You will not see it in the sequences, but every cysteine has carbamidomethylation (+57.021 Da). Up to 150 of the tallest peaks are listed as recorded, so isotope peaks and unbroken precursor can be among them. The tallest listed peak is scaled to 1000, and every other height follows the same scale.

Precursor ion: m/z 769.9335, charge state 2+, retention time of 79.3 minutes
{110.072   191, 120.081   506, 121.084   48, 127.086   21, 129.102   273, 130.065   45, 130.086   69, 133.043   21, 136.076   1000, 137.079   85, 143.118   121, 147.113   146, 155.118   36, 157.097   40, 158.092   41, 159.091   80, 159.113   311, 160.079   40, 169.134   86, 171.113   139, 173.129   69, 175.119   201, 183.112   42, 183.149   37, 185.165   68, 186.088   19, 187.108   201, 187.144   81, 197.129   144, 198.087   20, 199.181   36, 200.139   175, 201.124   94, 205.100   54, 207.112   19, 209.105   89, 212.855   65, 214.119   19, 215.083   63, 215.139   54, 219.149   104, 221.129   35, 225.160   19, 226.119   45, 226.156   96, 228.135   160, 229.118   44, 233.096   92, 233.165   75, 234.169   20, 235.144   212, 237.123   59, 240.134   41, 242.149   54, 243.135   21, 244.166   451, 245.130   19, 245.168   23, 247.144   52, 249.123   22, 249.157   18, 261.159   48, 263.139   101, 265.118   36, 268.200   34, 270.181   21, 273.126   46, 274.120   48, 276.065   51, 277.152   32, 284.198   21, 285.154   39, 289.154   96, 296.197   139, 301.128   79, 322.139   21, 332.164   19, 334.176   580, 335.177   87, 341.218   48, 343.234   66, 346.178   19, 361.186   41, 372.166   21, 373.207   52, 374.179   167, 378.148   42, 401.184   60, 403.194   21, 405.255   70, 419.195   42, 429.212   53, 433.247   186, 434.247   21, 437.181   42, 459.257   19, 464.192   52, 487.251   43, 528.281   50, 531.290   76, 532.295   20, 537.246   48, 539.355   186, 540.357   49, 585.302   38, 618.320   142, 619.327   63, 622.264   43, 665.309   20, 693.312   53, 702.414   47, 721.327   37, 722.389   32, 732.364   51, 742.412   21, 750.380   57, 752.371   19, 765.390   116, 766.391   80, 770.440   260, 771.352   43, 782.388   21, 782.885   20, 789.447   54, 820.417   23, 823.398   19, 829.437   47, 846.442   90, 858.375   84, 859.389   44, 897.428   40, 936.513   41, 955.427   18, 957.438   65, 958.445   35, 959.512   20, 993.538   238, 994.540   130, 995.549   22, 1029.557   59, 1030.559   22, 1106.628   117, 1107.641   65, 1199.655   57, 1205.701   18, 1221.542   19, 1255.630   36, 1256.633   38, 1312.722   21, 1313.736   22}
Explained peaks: y1 +K = 147.113 | y2 +P = 244.166 | y3 +V = 343.234 | y5 +PV = 539.355 | y6 +Y = 702.414 | y7 +S = 789.447 | y8 +F = 936.513 | y9 +G = 993.538 | y10 +I = 1106.628 | y11 +V = 1205.701 | b2 +GI = 171.113 | b3 +Y = 334.176 | b4 +V = 433.247 | y1-H2O = 129.102 | y1-NH3 = 130.086 | y2-H2O = 226.156 | a2 = 143.118 | internal VIG = 270.181 | internal PVV = 296.197 | internal YPVV = 459.257 | immonium F = 120.081 | immonium Y = 136.076 | immonium F 13C = 121.084 | immonium Y 13C = 137.079 | y2 13C = 245.168 | b3 13C = 335.177 | b4 13C = 434.247 | y5 13C = 540.357 | y9 13C = 994.540 | y9 13C2 = 995.549
Proposed sequence: GIYVIGFSYPVVPK [0.99]
Chemical formula: C77H115N15O18
Precursor mass error: -1.3 ppm
Bond coverage: 11 of 13
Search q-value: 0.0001
From protein: 2-amino-3-ketobutyrate coenzyme A ligase, mitochondrial (DPMN_006539, A0A9D4MWQ9)
Order not shown by the fragments: G1-I2, P10-V11

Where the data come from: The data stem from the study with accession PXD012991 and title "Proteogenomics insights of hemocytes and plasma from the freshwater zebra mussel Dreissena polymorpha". Derived from Dreissena polymorpha. Proteins were cut into peptides with trypsin. Which instrument? Q Exactive.